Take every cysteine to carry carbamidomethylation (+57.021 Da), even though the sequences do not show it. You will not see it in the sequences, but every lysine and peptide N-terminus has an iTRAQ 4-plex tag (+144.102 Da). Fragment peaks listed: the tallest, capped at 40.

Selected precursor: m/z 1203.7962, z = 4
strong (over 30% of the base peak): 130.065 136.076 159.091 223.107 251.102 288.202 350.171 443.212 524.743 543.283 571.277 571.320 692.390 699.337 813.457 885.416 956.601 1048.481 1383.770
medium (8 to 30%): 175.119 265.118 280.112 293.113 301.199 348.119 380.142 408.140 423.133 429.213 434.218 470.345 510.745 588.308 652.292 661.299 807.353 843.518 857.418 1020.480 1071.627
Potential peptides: {"TMGHQWYWSYEYTDYEDLCFDSYMIPTNDLKPGELR": "fairly high, 90%"}
Calculated mass: 4811.1538 Da; Precursor error: +0.4 ppm; Intensity explained: 88%; Cleavages seen: 14 of 35; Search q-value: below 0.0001; Order taken from the database: T1-G3, W8-S9, Y10-E11, Y12-I25, P26-N28, P32-E34
Fragment assignments:
y1: 175.12
y2: 288.20
y5: 571.32
y6: 843.52
y7: 956.60
y8: 1071.63
y11: 1383.77
y11++: 692.39
b3: 434.22
b4: 571.28
b5: 699.34
b5++: 350.17
b6: 885.42
b6++: 443.21
b7: 1048.48
b7++: 524.74
b9++: 661.30
b11++: 807.35
b9-H2O++: 652.29
a4: 543.28
a6: 857.42
a7: 1020.48
internal-SY-CO: 223.11
internal-SY: 251.10
internal-YT: 265.12
internal-YE: 293.11
internal-DYE: 408.14
internal-CFD: 423.13
internal-PTNDLK: 813.46
imm. Y: 136.08
imm. W: 159.09

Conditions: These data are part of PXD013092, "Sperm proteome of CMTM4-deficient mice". The analysed material came from Mus musculus. Sample conditions: material: sperm; itraq mix: Cmtm4 knockout and wild type. The proteins had been digested by trypsin. The measurements were made on Q Exactive.